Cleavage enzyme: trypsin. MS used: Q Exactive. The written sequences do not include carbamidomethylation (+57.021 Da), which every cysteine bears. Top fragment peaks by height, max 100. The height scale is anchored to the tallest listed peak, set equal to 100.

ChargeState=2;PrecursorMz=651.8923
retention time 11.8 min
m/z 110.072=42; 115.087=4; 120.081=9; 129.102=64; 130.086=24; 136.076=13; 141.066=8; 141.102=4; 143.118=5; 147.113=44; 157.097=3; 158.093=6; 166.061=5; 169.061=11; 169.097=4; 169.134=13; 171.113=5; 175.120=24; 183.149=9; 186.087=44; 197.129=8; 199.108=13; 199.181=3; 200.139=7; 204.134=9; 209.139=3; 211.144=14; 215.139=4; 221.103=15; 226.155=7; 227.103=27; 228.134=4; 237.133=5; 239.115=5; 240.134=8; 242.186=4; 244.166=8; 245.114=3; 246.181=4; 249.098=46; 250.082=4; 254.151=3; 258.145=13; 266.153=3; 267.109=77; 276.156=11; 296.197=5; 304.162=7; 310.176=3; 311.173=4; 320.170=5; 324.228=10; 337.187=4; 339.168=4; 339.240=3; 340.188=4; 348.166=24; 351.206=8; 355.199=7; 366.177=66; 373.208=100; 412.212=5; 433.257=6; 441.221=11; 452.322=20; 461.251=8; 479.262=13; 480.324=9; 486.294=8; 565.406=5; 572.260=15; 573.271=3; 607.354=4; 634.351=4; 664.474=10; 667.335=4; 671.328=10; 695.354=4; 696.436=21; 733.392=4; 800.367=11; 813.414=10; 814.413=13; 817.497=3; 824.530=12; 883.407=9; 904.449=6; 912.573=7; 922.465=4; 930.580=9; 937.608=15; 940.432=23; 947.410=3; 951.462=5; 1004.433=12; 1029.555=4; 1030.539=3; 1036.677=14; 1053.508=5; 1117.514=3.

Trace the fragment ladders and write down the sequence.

At charge 2+, a precursor m/z of 651.8923 gives a neutral mass of 1301.770 Da.

Beginning at water plus a proton (19.018), read the y ions from the C-terminus:
y1 147.113: +128.095 = K
y2 276.156: +129.043 = E
y3 373.208: +97.052 = P
y4 486.294: +113.086 = L/I
y6 696.436: +210.142 = maybe L/I + P; order not shown
y7 824.530: +128.094 = K
y8 937.608: +113.078 = L/I
y9 1036.677: +99.069 = V
Difference between MH+ and the last y ion: 266.10 = maybe E + H; order not shown

b ions read from the N-terminal end; the starting point is a proton (1.007):
b2 267.109: +266.102 = maybe E + H; order not shown
b3 366.177: +99.068 = V
b4 479.262: +113.085 = L/I
b5 607.354: +128.092 = K
b7 817.497: +210.143 = maybe L/I + P; order not shown
b8 930.580: +113.083 = L/I
Subtract the last b ion from the whole peptide (MH+, less water): 354.19 = a gap of unknown composition

That gives [266.102]VLK[210.143]LPEK; these steps do not settle the rest. L stands for leucine or isoleucine, which have the same mass.

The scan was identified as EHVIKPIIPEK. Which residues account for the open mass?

EH weighs 266.102, for the gap of 266.102.
PI weighs 210.137, for the gap of 210.143.
Total: 1301.771 Da calculated, 1301.770 Da from the precursor.

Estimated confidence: firm, 99%
Fragment ions:
110.072  H immonium
129.102  y1-H2O
130.086  y1-NH3
147.113  y1
183.149  int. PI-CO
199.108  int. PE-CO
209.139  int. HV-CO
211.144  int. PI
226.155  int. KP
227.103  int. PE
237.133  int. HV
239.115  a2
242.186  int. IK
249.098  b2-H2O
258.145  y2-H2O
267.109  b2
276.156  y2
324.228  int. PII
339.240  int. IKP
340.188  int. IPE
348.166  b3-H2O
355.199  y3-H2O
366.177  b3
373.208  y3
452.322  int. IKPI
461.251  b4-H2O
479.262  b4
486.294  y4
607.354  b5
696.436  y6
817.497  b7
824.530  y7
912.573  b8-H2O
930.580  b8
937.608  y8
1036.677  y9